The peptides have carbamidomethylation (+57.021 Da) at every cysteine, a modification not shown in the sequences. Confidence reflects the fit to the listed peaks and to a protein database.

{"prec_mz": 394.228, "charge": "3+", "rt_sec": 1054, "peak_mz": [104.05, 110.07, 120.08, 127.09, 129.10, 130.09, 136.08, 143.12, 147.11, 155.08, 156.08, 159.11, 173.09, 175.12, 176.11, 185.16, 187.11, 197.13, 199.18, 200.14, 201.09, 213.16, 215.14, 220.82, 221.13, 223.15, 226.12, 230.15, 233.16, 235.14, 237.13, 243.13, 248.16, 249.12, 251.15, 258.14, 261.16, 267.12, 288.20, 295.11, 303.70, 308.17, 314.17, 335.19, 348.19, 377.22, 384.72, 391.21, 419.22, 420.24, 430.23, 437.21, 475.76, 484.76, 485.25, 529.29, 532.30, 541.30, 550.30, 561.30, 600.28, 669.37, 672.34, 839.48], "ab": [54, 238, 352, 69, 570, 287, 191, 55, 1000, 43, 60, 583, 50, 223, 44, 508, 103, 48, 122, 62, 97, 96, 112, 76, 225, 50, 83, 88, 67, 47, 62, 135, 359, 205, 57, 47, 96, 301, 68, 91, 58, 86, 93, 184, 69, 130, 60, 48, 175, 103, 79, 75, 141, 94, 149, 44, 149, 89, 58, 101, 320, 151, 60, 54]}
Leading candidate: VLEAVHIASNK
Certainty: 0.99
Other contenders: none found
Calculated mass: 1179.6612 Da
Matched intensity: 46%
What each peak is:
* 147.11 = y1
* 261.16 = y2
* 348.19 = y3
* 419.22 = y4
* 532.30 = y5
* 669.37 = y6
* 335.19 = y6²⁺
* 384.72 = y7²⁺
* 839.48 = y8
* 420.24 = y8²⁺
* 484.76 = y9²⁺
* 541.30 = y10²⁺
* 213.16 = b2
* 129.10 = y1-H2O
* 130.09 = y1-NH3
* 258.14 = y5-NH3²⁺
* 475.76 = y9-H2O²⁺
* 185.16 = a2
* 308.17 = int AVH
* 314.17 = int LEA
* 437.21 = int EAVH
* 110.07 = imm H

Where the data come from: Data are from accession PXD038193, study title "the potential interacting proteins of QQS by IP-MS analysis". The sample material stems from Arabidopsis thaliana. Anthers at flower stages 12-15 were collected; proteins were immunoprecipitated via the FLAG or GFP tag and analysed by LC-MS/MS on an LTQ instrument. Proteins were subjected to digestion with trypsin. The measurements used LTQ as the mass spectrometer and HCD for fragmentation.